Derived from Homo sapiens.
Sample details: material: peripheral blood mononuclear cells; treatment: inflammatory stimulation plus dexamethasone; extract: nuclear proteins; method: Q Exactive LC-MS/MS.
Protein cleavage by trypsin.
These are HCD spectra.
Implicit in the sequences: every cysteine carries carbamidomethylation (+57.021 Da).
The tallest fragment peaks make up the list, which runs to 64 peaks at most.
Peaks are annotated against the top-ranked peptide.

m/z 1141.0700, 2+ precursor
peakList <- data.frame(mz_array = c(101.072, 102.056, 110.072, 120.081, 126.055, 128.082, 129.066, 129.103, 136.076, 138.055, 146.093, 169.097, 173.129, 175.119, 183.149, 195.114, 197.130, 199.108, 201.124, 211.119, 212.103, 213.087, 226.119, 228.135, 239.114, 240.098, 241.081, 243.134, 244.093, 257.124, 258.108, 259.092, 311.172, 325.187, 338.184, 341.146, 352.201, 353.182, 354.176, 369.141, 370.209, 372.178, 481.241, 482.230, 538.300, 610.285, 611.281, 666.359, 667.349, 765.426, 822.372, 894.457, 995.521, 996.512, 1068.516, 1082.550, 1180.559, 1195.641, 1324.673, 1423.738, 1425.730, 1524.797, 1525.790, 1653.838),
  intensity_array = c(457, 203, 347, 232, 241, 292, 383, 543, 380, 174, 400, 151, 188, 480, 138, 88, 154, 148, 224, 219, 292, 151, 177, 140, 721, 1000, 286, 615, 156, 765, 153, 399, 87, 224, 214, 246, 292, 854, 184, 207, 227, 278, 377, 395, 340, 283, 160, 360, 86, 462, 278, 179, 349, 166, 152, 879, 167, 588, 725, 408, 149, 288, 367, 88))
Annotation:
  175.119 y1 +R
  338.184 y2 +Y
  538.300 y4 +SL
  666.359 y5 +Q
  765.426 y6 +V
  995.521 y8 +TE
  1082.550 y9 +S
  1195.641 y10 +L
  1324.673 y11 +E
  1423.738 y12 +V
  1524.797 y13 +T
  257.124 b2 +QQ
  370.209 b3 +L
  239.114 b2-H2O
  240.098 b2-NH3
  352.201 b3-H2O
  353.182 b3-NH3
  481.241 b4-H2O
  482.230 b4-NH3
  610.285 b5-H2O
  101.072 a1
  173.129 internal-TV-CO
  201.124 internal-TV
  228.135 internal-VQ
  241.081 internal-EE-H2O
  243.134 internal-LE
  258.108 internal-EQ
  259.092 internal-EE
  372.178 internal-LEE
  102.056 immonium E
  136.076 immonium Y
  1525.790 y13 13C
Possible sequences:
- QQLEEQTVELSTEVQSLYR as its M+1 isotope: tentative
- QQLEEQ(+0.98)TVELSTEVQSLYR: doubtful
From protein: DNA repair protein RAD50 (RAD50, Q92878) | Neutral mass: 2280.125 Da (M+1 peak)